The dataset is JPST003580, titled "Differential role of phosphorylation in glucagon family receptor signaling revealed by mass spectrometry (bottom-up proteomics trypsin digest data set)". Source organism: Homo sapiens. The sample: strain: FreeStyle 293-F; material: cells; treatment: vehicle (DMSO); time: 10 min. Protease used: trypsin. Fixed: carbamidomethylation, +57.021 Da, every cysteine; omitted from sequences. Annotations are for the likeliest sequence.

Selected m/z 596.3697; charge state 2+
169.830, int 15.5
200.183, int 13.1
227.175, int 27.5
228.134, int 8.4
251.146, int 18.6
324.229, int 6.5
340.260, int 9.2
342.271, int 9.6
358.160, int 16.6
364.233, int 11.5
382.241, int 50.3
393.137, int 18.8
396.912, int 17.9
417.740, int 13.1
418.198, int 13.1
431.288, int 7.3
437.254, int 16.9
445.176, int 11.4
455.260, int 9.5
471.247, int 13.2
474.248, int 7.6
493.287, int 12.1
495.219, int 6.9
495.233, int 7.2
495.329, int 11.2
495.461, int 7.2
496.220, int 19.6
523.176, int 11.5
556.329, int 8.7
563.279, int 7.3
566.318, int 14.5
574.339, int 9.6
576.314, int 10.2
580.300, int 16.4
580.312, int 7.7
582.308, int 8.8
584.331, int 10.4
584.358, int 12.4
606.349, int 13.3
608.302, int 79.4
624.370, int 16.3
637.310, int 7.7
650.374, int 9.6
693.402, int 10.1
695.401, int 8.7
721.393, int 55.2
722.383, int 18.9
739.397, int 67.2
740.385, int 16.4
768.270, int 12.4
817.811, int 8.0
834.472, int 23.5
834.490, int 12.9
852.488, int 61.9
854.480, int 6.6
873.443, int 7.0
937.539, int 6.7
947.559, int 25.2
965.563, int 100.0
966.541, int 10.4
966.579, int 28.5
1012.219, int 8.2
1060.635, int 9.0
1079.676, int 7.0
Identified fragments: 227.175 [b2], 340.260 [b3], 358.160 [int LDE], 364.233 [y3-H2O], 382.241 [y3], 417.740 [y7-H2O 2+], 471.247 [int ILDE], 495.219 [int DEIH], 495.329 [y4], 606.349 [y5-H2O], 624.370 [y5], 721.393 [y6-H2O], 739.397 [y6], 834.472 [y7-H2O], 852.488 [y7], 947.559 [b8], 965.563 [y8], 1060.635 [b9]
What it could be:
#1 LIILDEIHLL | low, 50%
#2 ILIIDEIHLL | low, 50%